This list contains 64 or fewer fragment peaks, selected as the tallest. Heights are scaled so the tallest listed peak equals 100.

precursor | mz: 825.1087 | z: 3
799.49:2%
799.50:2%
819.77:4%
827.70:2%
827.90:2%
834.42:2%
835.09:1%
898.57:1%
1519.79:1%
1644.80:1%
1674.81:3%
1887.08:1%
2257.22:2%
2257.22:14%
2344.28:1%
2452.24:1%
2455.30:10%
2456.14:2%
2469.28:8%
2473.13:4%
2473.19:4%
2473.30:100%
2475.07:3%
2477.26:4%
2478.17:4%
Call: ESPTGDEGRYNIQKVPTIIVEK
Estimated probability: 0.60
Other possibilities: none in contention
Fragment matches:
799.49:2% = y7
799.50:2% = ?
819.77:4% = ?
827.70:2% = ?
827.90:2% = ?
834.42:2% = ?
835.09:1% = ?
898.57:1% = y8
1519.79:1% = ?
1644.80:1% = ?
1674.81:3% = b15
1887.08:1% = y16
2257.22:2% = y20
2257.22:14% = ?
2344.28:1% = y21
2452.24:1% = ?
2455.30:10% = ?
2456.14:2% = ?
2469.28:8% = ?
2473.13:4% = ?
2473.19:4% = ?
2473.30:100% = prec
2475.07:3% = ?
2477.26:4% = ?
2478.17:4% = ?

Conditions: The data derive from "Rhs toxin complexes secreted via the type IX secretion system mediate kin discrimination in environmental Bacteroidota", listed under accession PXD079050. Source organism: Chryseobacterium nematophagum. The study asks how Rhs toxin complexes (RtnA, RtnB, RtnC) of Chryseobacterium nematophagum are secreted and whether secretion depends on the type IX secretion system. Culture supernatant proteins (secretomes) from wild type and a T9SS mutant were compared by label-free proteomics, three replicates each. The sample: material: culture supernatant (secreted proteins); time: overnight culture; extract: TCA precipitation. Digested with trypsin. Measurements were performed with timsTOF HT as the instrument.